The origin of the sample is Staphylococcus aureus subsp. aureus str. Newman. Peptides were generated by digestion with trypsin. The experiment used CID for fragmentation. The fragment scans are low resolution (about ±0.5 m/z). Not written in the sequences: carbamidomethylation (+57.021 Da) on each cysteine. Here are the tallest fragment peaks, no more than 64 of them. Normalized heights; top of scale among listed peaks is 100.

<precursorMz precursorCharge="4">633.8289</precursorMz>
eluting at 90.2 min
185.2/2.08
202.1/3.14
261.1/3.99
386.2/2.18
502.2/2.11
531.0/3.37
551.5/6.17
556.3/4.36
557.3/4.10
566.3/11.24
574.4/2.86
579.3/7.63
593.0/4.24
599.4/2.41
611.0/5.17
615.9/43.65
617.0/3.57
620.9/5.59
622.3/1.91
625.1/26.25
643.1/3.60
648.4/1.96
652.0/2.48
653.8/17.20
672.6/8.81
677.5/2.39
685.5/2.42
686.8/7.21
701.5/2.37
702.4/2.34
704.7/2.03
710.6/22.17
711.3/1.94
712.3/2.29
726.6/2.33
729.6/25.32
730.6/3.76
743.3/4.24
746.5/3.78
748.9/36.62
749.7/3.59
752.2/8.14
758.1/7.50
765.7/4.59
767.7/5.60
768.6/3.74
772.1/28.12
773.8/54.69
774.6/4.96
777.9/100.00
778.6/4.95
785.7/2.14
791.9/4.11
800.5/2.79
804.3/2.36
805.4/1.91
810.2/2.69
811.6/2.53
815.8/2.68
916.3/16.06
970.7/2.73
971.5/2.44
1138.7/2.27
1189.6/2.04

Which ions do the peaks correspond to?
566.3: y10^2, 615.9: y11^2, 672.6: y12^2, 729.6: y13^2, 916.3: y16^2, 653.8: y17^3, 710.6: y19^3, 748.9: y20^3, 202.1: b2, 574.4: b6, 1189.6: b11, 652.0: b12^2, 701.5: b13^2, 386.2: b4-H2O, 556.3: b6-H2O, 752.2: b21-H2O^3

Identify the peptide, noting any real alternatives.
SNSDAVKPYINIVAVNDKDLDNK, probability 99%

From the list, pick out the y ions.
y10, y11, y12, y13, y16, y17, y19 and y20.

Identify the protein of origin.
Lipoprotein (NWMN_0428, A0A0H3K722), residues 213 to 235.